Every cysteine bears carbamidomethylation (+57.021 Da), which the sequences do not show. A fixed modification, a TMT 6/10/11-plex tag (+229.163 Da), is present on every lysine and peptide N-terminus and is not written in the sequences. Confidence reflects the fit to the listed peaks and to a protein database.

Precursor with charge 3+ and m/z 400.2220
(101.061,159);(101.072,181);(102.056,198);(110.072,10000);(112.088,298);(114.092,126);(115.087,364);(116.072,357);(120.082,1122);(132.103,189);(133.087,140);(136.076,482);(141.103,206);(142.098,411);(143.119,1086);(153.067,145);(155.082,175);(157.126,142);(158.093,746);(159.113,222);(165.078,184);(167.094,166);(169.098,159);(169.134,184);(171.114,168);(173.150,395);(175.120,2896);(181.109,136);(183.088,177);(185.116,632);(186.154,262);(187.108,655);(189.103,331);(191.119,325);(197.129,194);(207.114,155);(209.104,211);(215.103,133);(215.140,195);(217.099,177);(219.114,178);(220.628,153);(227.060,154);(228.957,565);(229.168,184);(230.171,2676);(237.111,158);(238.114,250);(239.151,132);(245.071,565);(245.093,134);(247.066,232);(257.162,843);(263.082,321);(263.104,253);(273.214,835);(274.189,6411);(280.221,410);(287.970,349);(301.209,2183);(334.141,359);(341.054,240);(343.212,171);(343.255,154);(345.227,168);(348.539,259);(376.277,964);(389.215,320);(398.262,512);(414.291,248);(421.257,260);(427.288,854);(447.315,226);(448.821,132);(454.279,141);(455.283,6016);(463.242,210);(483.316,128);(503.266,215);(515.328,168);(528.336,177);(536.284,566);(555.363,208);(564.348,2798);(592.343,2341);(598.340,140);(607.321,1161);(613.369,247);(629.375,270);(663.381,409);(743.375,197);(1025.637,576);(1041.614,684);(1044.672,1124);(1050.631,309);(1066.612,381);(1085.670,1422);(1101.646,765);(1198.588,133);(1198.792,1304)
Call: APGHAFDVR, 0.99
Calculated mass: 1197.6457 Da
Explained intensity: 67%
Bond coverage: 8 of 8
Source protein: UDP-N-acetylmuramoyl-tripeptide--D-alanyl-D-alanine ligase (murF, Q0K6M0)
Protein's organism: Cupriavidus necator
Observed mass: 1197.644 Da
Peaks accounted for: 110.072 immonium H; 274.189 y2+; 455.283 b3+; 175.120 y1+; 564.348 a4+; 230.171 cleaved tag; 592.343 b4+; 301.209 b1+; 607.321 y5+; 120.082 immonium F; 427.288 a3+; 257.162 y2-NH3+; 273.214 a1+; 158.093 y1-NH3+; 187.108 internal DV-CO; 536.284 y4+; 398.262 b2+; 663.381 b5+; 334.141 internal AFD; 191.119 internal AF-CO; 389.215 y3+; 112.088 immonium R-NH3; 263.104 internal FD; 209.104 internal HA; 463.242 b7++; 219.114 internal AF; 155.082 internal PG; 181.109 internal HA-CO; 215.103 internal DV

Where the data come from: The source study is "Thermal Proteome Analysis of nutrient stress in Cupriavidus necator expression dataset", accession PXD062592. This sample is of Cupriavidus necator H16 origin. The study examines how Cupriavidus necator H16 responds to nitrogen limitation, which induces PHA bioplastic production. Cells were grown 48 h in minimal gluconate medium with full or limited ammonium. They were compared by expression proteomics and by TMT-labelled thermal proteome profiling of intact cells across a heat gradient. The sample: strain: H16; material: cells. Peptides were generated by digestion with trypsin. Mass spectrometer used: Q Exactive. Processing: isotope clusters collapsed and converted to charge 1; other peaks left as measured.